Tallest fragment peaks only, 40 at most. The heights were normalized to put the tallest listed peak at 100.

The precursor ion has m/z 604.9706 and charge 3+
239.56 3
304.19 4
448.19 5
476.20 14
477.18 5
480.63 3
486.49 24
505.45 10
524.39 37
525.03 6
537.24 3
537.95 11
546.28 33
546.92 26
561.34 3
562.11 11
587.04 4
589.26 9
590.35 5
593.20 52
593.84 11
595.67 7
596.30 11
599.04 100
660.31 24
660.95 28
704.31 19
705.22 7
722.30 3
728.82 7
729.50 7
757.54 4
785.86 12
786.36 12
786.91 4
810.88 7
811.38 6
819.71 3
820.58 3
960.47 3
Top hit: ELGGHLDQQVEEFRR 99%
Formula: C77H121N25O26
Precursor error: -0.8 ppm
Intensity explained: 60%
Protein match: Apolipoprotein A-IV (APOA4, P06727)
Location: 291-305
Specificity: one end was not made by the enzyme
Order not fixed by the main ion series: L6-D7, Q8-R15
Labelled peaks:
  476.20 b(5)-H2O
  477.18 b(5)-H2O M+1
  486.49 y(11) 3+
  505.45 y(12) 3+
  524.39 y(13) 3+
  546.28 y(8) 2+
  562.11 y(14) 3+
  589.26 b(6)-H2O or y(4)-H2O
  599.04 prec-H2O 3+
  660.31 y(10) 2+
  704.31 b(7)-H2O
  705.22 b(7)-H2O M+1
  722.30 b(7)
  728.82 y(11) 2+
  757.54 y(12) 2+
  786.36 y(13) 2+
  810.88 b(14)-H2O 2+
  960.47 b(9)-H2O

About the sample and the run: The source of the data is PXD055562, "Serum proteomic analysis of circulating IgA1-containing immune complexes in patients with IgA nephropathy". The material is from Homo sapiens. Digestion enzyme: trypsin. The mass spectrometer was LTQ Orbitrap Velos. Low-resolution MS/MS; allow 0.5 m/z on fragment masses.